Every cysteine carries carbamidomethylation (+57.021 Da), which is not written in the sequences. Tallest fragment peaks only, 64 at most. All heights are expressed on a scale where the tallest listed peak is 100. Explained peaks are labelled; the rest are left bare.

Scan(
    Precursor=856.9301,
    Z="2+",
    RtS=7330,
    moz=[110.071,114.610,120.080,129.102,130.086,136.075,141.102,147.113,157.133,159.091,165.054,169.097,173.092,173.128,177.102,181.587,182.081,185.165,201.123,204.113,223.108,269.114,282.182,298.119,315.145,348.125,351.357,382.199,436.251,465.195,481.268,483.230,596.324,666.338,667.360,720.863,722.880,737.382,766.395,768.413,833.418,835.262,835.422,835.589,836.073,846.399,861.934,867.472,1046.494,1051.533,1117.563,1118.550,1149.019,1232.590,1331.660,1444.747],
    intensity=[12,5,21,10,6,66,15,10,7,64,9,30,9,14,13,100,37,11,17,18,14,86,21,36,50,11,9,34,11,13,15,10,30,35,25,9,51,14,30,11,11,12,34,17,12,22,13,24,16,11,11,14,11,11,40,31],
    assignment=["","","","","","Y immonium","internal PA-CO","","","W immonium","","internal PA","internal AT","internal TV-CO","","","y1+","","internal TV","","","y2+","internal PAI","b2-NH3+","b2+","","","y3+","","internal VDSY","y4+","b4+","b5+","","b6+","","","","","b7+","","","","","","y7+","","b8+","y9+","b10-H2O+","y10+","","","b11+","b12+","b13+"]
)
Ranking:
1. WQPAIATVDSYVISY, almost certain, 99%
Modified residues: none; Formula: C81H117N17O24; Monoisotopic mass: 1711.8457 Da; Error: -0.1 ppm; Backbone bonds with an ion: 10 of 14; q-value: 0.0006; Protein: Tenascin (TNC, P24821); Protein's organism: Homo sapiens; Measured neutral mass: 1711.846 Da; Residues whose order the peaks leave open: W1-Q2, P3-A4, D9-Y11

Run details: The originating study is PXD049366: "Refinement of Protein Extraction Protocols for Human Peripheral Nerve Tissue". Material from Homo sapiens was analysed. Sample conditions: material: sural nerve tissue, fresh frozen; extract: RIPA buffer then 8 M urea, Bullet Blender; dose: 4700 µg tissue. Protein cleavage by trypsin. Run on Orbitrap Eclipse, fragmented with HCD.